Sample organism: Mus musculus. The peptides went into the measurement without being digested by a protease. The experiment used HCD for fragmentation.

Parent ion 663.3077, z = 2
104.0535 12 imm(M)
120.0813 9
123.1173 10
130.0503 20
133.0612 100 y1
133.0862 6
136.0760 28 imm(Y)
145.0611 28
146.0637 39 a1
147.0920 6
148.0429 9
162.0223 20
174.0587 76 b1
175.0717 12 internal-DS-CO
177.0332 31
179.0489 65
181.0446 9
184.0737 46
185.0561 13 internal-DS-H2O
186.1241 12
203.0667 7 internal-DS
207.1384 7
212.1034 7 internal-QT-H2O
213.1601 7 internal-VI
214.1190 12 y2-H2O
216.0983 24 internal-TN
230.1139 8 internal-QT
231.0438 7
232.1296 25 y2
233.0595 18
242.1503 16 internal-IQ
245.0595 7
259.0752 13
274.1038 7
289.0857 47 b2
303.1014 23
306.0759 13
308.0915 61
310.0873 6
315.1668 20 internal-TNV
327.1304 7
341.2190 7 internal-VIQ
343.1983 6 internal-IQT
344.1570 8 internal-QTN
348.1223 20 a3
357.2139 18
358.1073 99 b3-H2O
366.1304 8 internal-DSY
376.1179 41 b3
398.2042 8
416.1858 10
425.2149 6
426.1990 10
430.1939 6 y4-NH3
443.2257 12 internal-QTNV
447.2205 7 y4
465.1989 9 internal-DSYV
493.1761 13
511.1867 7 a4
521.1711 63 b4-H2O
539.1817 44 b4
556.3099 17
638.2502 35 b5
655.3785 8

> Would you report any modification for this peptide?
Yes - acetylation on the N-terminus.

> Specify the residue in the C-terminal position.
That is asparagine (N).

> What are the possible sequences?
[Acetyl]-MDSYVIQTNVN (confidence 99%)

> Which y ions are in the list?
y1, y2 and y4.

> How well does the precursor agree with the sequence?
Theory gives m/z 663.3057; the error is then +3.0 ppm.

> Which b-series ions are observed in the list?
b1, b2, b3, b4 and b5.